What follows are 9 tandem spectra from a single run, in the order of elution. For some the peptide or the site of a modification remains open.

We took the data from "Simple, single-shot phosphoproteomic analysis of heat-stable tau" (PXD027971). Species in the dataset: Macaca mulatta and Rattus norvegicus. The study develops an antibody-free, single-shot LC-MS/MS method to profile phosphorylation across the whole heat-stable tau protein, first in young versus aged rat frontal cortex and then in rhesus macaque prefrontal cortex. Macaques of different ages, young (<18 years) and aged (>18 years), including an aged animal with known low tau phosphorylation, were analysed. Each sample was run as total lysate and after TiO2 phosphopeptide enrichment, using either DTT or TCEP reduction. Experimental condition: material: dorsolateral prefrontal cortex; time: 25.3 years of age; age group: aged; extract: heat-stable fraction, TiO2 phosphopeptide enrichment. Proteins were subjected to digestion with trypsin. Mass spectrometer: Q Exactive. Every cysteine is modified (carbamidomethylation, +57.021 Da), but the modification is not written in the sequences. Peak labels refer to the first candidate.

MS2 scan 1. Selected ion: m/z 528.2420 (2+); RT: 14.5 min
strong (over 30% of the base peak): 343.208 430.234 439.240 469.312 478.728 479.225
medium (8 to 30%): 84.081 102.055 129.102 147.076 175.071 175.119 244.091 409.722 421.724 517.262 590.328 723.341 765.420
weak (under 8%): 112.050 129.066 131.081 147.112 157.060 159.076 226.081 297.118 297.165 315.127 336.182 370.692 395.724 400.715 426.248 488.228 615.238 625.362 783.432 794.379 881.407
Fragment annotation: 147.112 = y1 +K; 469.312 = y4 +PPK; 723.341 = y6 +SS[Phospho]; 794.379 = y7 +A; 881.407 = y8 +S; 175.071 = b2 +SS; 129.102 = y1-H2O; 625.362 = y6-H3PO4; 783.432 = y8-H3PO4; 157.060 = b2-H2O; 244.091 = b3-H2O; 315.127 = b4-H2O; 147.076 = a2; 84.081 = immonium K-NH3
Candidates:
- SSSASS[Phospho]PPKK [fairly high, 85%]
- SSSAS[Phospho]SPPKK [very low, 15%]
Precursor neutral mass: 1054.469 Da

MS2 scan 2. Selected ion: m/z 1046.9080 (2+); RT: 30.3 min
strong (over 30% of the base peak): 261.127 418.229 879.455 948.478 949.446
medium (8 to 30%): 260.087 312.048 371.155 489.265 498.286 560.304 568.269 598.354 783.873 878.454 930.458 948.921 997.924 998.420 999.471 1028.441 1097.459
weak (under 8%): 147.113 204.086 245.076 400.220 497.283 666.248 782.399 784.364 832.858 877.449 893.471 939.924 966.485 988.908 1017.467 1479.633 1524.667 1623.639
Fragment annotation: 147.113 = y1 +K; 418.229 = y4 +PSS; 489.265 = y5 +A; 560.304 = y6 +A; 1097.459 = y11; 260.087 = b3 +SDG; 400.220 = y4-H2O; 999.471 = y11-H3PO4; 832.858 = y17-H3PO4²⁺; 997.924 = prec-H3PO4²⁺; 371.155 = PASD internal; 666.248 = PASDS[Phospho]K internal; 998.420 = prec-H3PO4²⁺ M+1
Candidates:
- SDGAPASDS[Phospho]KPGS[Phospho]SEAAPSSK [very low, 25%]
- SDGAPASDS[Phospho]KPGSS[Phospho]EAAPSSK [very low, 25%]
- SDGAPAS[Phospho]DSKPGS[Phospho]SEAAPSSK [very low, 20%]
- SDGAPAS[Phospho]DSKPGSS[Phospho]EAAPSSK [very low, 20%]
- other [very low, 10%]
Precursor neutral mass: 2091.801 Da

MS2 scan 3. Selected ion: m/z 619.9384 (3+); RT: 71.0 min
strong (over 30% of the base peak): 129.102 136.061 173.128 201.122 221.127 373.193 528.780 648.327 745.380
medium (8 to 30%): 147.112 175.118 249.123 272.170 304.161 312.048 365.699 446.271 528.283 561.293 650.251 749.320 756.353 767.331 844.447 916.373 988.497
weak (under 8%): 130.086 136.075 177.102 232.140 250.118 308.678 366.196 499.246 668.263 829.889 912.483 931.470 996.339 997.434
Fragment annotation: 175.118 = y1 +R; 232.140 = y2 +G; 446.271 = y4 +TL; 561.293 = y5 +D; 648.327 = y6 +S; 745.380 = y7 +P; 373.193 = y7²⁺; 844.447 = y8 +V; 931.470 = y9 +S; 988.497 = y10 +G; 249.123 = b2 +TF; 756.353 = y15-H3PO4²⁺; 829.889 = y16-H3PO4²⁺; 916.373 = b9-H3PO4; 996.339 = b9-H2O; 221.127 = a2
Candidates:
- TFS[Phospho]DTTHGSVPSDTLGR [low, 55%]
- TFSDT[Phospho]THGSVPSDTLGR [very low, 20%]
- TFSDTT[Phospho]HGSVPSDTLGR [very low, 20%]
Precursor neutral mass: 1856.793 Da

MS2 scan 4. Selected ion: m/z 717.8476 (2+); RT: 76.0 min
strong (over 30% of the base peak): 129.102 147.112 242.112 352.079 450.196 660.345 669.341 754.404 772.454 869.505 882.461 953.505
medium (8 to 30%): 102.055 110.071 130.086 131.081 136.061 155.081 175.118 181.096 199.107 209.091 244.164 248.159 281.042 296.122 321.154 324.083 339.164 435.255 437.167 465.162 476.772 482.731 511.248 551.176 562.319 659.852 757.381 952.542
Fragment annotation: 147.112 = y1 +K; 248.159 = y2 +T; 562.319 = y5 +SNL; 772.454 = y7 +PI; 869.505 = y8 +P; 435.255 = y8²⁺; 129.102 = y1-H2O; 130.086 = y1-NH3; 952.542 = y9-H3PO4; 476.772 = y9-H3PO4²⁺; 209.091 = b2-H2O; 296.122 = b3-H2O; 102.055 = a1; 199.107 = a2
Candidates:
- EPSAT[Phospho]PPISNLTK [fairly high, 95%]
Precursor neutral mass: 1433.681 Da

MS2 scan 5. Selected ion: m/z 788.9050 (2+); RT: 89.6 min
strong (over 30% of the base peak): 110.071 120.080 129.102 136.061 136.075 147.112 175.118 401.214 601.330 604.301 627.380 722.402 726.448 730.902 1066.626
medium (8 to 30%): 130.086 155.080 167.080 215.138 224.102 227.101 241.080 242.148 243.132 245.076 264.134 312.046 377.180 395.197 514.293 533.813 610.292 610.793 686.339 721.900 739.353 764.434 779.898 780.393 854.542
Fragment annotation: 175.118 = y1 +R; 401.214 = y3 +PE; 514.293 = y4 +I; 627.380 = y5 +L; 726.448 = y6 +V; 854.542 = y7 +K; 1066.626 = y9 +PD; 533.813 = y9²⁺; 243.132 = b2 +EL; 215.138 = a2; 779.898 = prec-H2O²⁺; 780.393 = prec-NH3²⁺
Candidates:
- ELST[Phospho]PDKVLIPER [medium, 75%]
- ELS[Phospho]TPDKVLIPER [very low, 20%]
Precursor neutral mass: 1575.795 Da

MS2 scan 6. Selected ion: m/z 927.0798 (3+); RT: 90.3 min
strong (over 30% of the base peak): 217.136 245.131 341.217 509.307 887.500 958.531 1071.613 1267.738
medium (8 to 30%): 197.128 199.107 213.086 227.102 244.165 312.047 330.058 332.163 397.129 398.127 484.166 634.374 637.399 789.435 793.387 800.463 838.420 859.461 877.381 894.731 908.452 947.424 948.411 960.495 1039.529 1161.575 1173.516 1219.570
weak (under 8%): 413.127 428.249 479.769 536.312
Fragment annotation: 244.165 = y2 +PK; 341.217 = y3 +P; 509.307 = y5 +PA; 637.399 = y6 +K; 800.463 = y7 +Y; 887.500 = y8 +S; 958.531 = y9 +A; 479.769 = y9²⁺; 1071.613 = y10 +L; 536.312 = y10²⁺; 1267.738 = y12 +PV; 634.374 = y12²⁺; 838.420 = y16²⁺; 245.131 = b2 +LM; 332.163 = b3 +S; 789.435 = y16-H3PO4²⁺; 908.452 = y18-H3PO4²⁺; 217.136 = a2; 197.128 = PV internal
Candidates:
- LMSSSGTSDAS[Phospho]PSGS[Phospho]PVLASYKPAPPK [medium, 65%]
- LMSSSGTSDAS[Phospho]PS[Phospho]GSPVLASYKPAPPK [very low, 25%]
Precursor neutral mass: 2778.218 Da

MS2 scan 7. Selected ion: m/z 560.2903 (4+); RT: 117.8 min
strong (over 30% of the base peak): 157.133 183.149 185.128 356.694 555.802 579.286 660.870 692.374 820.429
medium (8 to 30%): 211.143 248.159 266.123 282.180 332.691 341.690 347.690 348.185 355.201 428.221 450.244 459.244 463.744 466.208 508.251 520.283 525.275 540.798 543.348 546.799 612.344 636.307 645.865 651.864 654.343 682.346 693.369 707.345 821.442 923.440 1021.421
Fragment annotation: 185.128 = b2 +LA; 450.244 = b5 +AGH; 579.286 = b6 +E; 692.374 = b7 +L; 820.429 = b8 +Q; 459.244 = b9²⁺ +P; 428.221 = y4-H3PO4; 356.694 = y6-H3PO4²⁺; 463.744 = y8-H3PO4²⁺; 520.283 = y9-H3PO4²⁺; 555.802 = y10-H3PO4²⁺; 612.344 = y11-H3PO4²⁺; 660.870 = y12-H3PO4²⁺; 157.133 = a2; 183.149 = PL-CO internal; 211.143 = PL internal; 266.123 = AGH internal; 282.180 = PLA internal; 508.251 = HELQ internal
Candidates:
- LAAGHELQPLAIVDQRPSS[Phospho]R [low, 60%]
- LAAGHELQPLAIVDQRPS[Phospho]SR [low, 40%]
Source protein: Gap junction protein (GJA1, F7C314)
Location: 347-366
Precursor neutral mass: 2237.132 Da

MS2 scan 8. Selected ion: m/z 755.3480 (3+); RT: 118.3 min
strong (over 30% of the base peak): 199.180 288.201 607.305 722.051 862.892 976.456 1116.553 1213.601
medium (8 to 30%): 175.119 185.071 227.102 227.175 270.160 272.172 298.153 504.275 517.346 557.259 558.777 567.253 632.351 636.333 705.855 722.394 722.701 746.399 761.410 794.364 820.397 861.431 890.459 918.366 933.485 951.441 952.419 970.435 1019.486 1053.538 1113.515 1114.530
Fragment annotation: 175.119 = y1 +R; 288.201 = y2 +L; 504.275 = y4 +SE; 746.399 = y6 +EL; 861.431 = y7 +D; 976.456 = y8 +D; 1113.515 = y9 +H; 557.259 = y9²⁺; 227.175 = b2 +LL; 794.364 = y13-H3PO4²⁺; 862.892 = y14-H3PO4²⁺; 890.459 = b8-H3PO4; 970.435 = b8-H2O; 1053.538 = b9-H3PO4; 567.253 = b9-H2O²⁺; 199.180 = a2
Candidates:
- LLSQHS[Phospho]IEYHDDELSELR [high, 98%]
Precursor neutral mass: 2263.022 Da

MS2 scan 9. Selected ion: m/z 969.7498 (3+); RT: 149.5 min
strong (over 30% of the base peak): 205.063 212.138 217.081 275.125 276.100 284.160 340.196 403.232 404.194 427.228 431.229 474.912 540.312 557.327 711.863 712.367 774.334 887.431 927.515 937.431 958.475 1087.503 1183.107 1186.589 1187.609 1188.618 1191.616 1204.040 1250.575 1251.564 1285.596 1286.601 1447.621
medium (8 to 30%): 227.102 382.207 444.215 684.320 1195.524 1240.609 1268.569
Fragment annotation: 404.194 = b4; 774.334 = b8; 887.431 = b9 +L; 444.215 = b9²⁺; 958.475 = b10 +A; 1087.503 = b11 +E; 1250.575 = b12 +Y; 217.081 = y2-H2O; 212.138 = b2-CH4SO; 340.196 = b4-CH4SO; 937.431 = b17-NH3²⁺; 276.100 = M[Oxidation]GA internal
Candidates:
- KM[Oxidation]GAPESGLAEYLFDKHT[Phospho]LGDSDNES [very low, 30%]
- KM[Oxidation]GAPESGLAEYLFDKHTLGDS[Phospho]DNES [very low, 25%]
- other [low, 45%]
Precursor neutral mass: 2906.228 Da